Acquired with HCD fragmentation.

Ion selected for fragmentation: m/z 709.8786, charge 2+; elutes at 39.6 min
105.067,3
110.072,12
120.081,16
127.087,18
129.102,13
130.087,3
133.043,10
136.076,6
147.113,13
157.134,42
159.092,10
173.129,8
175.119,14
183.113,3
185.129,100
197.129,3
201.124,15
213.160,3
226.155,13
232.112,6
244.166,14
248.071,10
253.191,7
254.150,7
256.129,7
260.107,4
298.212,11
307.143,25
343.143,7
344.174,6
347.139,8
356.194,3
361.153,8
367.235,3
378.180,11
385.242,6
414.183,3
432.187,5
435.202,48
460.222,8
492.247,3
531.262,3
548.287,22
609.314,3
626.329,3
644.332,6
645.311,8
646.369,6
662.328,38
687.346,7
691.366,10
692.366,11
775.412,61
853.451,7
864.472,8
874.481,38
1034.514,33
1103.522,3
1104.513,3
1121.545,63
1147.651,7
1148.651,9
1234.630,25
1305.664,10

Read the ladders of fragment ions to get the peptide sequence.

The precursor ion at m/z 709.8786 carries charge 2+, so its neutral mass is 1417.743 Da.

y ladder (C-terminus first), start = water + proton (19.018):
y1 147.113: +128.095 = K
y2 307.143: +160.030 = C(+57.02)
y3 378.180: +71.037 = A
y4 435.202: +57.022 = G
y5 548.287: +113.085 = L/I
y6 662.328: +114.041 = N
y7 775.412: +113.084 = L/I
y8 874.481: +99.069 = V
y9 1034.514: +160.033 = C(+57.02)
y10 1121.545: +87.031 = S
y11 1234.630: +113.085 = L/I
y12 1305.664: +71.034 = A
End of the y ladder to MH+: 113.09 = L/I

We read the b series from the N-terminus, starting from a proton (1.007):
b2 185.129: +184.122 = tentatively A + L/I, order unknown
b3 298.212: +113.083 = L/I
b4 385.242: +87.030 = S

Spectrum assigned to IALSC[+57.0215]VLNIGAC[+57.0215]K (calc. 1417.742 Da). The steps do not tell L from I, so the letters chosen there are not shown by the ladders.

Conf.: very strong, 99%
Matched peaks:
y1-H2O	129.102
y1-NH3	130.087
imm. C(cam)	133.043
y1	147.113
a2	157.134
internal LS-CO	173.129
internal LS-H2O	183.113
b2	185.129
internal LS	201.124
internal VL	213.160
internal C[+57.0215]V-CO	232.112
internal SC[+57.0215]	248.071
internal C[+57.0215]V	260.107
b3	298.212
y2	307.143
internal SC[+57.0215]V	347.139
internal NIGA	356.194
y3-NH3	361.153
b4-H2O	367.235
y3	378.180
b4	385.242
y4	435.202
internal LSC[+57.0215]V	460.222
y5-NH3	531.262
y5	548.287
b6-H2O	626.329
y6	662.328
y7	775.412
y8	874.481
y9	1034.514
y10-NH3	1104.513
y10	1121.545
y11	1234.630
y12	1305.664